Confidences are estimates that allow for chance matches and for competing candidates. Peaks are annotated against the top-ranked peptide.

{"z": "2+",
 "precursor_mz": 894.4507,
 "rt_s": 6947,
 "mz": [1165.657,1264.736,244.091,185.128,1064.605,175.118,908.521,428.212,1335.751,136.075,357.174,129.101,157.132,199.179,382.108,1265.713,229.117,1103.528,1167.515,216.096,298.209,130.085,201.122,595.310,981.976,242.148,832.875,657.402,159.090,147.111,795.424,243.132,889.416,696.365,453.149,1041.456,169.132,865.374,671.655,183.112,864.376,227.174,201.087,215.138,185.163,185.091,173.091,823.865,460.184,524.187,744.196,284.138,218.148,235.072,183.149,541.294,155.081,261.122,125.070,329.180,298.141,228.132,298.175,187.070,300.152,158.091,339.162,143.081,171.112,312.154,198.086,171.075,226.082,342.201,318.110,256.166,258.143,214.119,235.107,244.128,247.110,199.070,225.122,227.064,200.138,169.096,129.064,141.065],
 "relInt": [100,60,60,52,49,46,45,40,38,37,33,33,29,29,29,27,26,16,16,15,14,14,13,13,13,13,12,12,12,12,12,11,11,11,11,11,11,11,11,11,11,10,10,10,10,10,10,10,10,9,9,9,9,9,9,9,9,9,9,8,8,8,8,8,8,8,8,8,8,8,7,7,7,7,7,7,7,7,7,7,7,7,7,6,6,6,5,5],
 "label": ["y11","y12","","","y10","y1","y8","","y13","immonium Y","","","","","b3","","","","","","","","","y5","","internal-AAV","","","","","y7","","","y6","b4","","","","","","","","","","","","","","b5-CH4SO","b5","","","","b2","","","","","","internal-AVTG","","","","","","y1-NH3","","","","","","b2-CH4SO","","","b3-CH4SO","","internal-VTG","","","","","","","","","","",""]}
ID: M(+15.99)SM(+15.99)AAVTGVLVTYSGLR
Estimated confidence: 90%
PTMs: oxidation on M1 and oxidation on M3
Calculated mass: 1786.8957 Da
Precursor mass error: -5.0 ppm
Intensity explained: 38%
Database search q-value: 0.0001
Taxon: Phaeocystis antarctica
Observed mass: 1786.887 Da

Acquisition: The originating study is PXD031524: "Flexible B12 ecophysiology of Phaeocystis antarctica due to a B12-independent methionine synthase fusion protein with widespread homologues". Organism: Phaeocystis antarctica. Cleavage enzyme: trypsin. Which instrument? Q Exactive.